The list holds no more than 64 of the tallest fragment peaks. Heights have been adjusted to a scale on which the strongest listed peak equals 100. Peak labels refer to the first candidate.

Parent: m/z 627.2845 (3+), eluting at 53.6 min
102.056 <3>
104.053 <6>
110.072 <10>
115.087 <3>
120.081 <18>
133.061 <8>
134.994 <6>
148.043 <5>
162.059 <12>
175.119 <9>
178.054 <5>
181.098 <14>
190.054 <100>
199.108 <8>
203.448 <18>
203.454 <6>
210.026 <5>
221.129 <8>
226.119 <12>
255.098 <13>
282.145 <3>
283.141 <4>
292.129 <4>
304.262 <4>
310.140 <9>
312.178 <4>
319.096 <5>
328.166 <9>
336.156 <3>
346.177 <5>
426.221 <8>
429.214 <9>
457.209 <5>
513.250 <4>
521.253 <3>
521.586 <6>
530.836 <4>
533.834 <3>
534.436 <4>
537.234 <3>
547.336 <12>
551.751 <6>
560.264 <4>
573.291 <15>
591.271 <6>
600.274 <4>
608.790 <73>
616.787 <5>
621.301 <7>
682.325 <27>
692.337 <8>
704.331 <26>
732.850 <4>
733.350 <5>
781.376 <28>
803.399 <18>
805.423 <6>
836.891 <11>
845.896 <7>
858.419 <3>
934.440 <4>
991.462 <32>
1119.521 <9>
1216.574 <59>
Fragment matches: 175.119 is y(1) | 312.178 is y(2) | 426.221 is y(3) | 573.291 is y(4) | 704.331 is y(5) | 803.399 is y(6) | 934.440 is y(7) | 991.462 is y(8) | 1119.521 is y(9) | 560.264 is y(9)(2+) | 1216.574 is y(10) | 608.790 is y(10)(2+) | 682.325 is y(11)(2+) | 732.850 is y(12)(2+) | 781.376 is y(13)(2+) | 521.253 is y(13)(3+) | 845.896 is y(14)(2+) | 190.054 is b(1) | 319.096 is b(2) | 551.751 is y(9)-NH3(2+) | 600.274 is y(10)-NH3(2+) | 836.891 is y(14)-H2O(2+) | 255.098 is b(2)-CH4SO | 162.059 is a(1) | 181.098 is int PT-H2O | 199.108 is int PT | 226.119 is int PQ | 283.141 is int PQG | 328.166 is int PTF-H2O | 346.177 is int PTF | 513.250 is int PQGMV | 102.056 is E immonium | 104.053 is M immonium | 110.072 is H immonium | 120.081 is F immonium | 521.586 is y(13)(3+) 13C | 733.350 is y(12)(2+) 13C
Peptide: [+42.0106]-M[+15.9949]EPTFPQGMVMFNHR [0.99]
Calculated monoisotopic mass: 1878.8215 Da
Precursor error: +5.4 ppm
Matched intensity: 78%
Backbone bonds with an ion: 14 of 14
Protein: Zinc finger protein 281 (ZNF281, Q9Y2X9)
Protein's organism: Homo sapiens

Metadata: Source organism: Homo sapiens. Recorded for this sample: strain: U2OS; material: cells; method: Q Exactive HF; fraction: F5. MS2 fragmentation method: HCD.